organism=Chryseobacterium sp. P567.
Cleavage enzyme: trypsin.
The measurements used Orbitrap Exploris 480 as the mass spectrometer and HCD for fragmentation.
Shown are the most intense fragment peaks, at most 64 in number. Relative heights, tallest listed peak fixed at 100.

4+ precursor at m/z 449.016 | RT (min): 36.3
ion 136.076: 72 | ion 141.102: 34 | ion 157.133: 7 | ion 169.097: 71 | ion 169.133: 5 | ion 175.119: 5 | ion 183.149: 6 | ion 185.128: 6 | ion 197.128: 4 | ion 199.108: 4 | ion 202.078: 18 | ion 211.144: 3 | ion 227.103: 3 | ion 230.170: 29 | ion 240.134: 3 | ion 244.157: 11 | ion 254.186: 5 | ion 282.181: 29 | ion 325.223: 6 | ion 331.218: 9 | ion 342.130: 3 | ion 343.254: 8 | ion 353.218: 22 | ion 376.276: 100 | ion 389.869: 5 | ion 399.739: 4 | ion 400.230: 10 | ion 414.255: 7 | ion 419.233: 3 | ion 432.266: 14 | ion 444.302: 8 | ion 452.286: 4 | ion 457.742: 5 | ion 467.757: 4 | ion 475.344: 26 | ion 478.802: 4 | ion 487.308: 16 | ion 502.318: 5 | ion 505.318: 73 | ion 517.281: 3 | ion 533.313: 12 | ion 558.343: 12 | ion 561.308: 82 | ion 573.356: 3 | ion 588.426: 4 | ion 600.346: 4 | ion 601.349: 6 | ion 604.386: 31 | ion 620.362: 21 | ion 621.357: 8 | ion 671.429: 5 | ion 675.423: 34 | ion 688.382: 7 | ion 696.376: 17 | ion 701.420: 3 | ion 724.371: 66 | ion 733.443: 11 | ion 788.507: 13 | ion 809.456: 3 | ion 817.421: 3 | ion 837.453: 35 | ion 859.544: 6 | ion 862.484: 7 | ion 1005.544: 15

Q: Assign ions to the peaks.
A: 376.276 is y1 +K[+229.1629], 505.318 is y2 +E, 604.386 is y3 +V, 675.423 is y4 +A, 788.507 is y5 +I, 859.544 is y6 +A, 478.802 is y7 2+ +P, 331.218 is b1 +[+229.1629]-T, 432.266 is b2 +T, 561.308 is b3 +E, 724.371 is b4 +Y, 837.453 is b5 +L, 1005.544 is b7 +PA, 487.308 is y2-H2O, 244.157 is y2-H2O 2+, 414.255 is b2-H2O, 533.313 is a3, 696.376 is a4, 809.456 is a5, 141.102 is internal-PA-CO, 157.133 is internal-AI-CO, 169.097 is internal-PA, 183.149 is internal-LP-CO, 185.128 is internal-AI, 211.144 is internal-LP, 282.181 is internal-LPA, 353.218 is internal-PAIA, 452.286 is internal-PAIAV, 136.076 is imm. Y, 230.170 is intact tag

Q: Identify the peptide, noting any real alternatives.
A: [+229.1629]-TTEYLPAIAVEK[+229.1629], 99%

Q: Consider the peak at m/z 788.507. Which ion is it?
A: That's y5 at m/z 788.507, in other words the last 5 residues (IAVEK), charge 1+.

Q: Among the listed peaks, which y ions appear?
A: y1, y2, y3, y4, y5, y6 and y7.

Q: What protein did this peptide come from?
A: Dipeptidyl-peptidase (EU348_11795, A0A411DN70, Chryseobacterium indologenes), residues 270 to 281 (other genes whose proteins hold it: 3).